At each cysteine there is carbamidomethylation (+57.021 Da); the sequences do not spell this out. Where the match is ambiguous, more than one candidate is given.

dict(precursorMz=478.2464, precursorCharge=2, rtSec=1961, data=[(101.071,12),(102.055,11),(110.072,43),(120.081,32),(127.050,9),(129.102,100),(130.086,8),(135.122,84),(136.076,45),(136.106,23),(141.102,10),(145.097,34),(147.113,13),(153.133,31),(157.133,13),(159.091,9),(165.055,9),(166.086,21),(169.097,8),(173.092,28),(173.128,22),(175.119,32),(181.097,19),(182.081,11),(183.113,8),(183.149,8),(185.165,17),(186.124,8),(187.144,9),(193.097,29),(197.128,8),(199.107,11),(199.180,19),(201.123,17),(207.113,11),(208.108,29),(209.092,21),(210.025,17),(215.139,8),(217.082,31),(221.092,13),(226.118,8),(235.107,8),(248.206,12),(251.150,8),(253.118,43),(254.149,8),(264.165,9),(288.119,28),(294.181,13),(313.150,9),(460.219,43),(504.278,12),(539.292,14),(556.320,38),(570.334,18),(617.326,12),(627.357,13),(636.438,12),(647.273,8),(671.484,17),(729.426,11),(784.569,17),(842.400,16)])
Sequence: ISDDLMQK[+6.0201]
Confidence in the match: weak
Fragment matches:
Q immonium: 101.071
y1-18: 135.122
y1-17: 136.106
y1: 153.133
a2: 173.128
b2-18: 183.113
b2: 201.123
y2-17: 264.165
y7: 842.400

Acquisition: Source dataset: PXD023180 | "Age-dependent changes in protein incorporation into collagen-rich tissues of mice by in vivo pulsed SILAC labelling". The origin of the sample is Mus musculus. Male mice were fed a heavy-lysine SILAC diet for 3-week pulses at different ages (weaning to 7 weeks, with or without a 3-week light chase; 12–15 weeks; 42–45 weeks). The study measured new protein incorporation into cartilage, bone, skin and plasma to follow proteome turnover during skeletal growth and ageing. The sample: treatment: pulsed SILAC heavy lysine diet. The protease here was trypsin. Fragmented by HCD.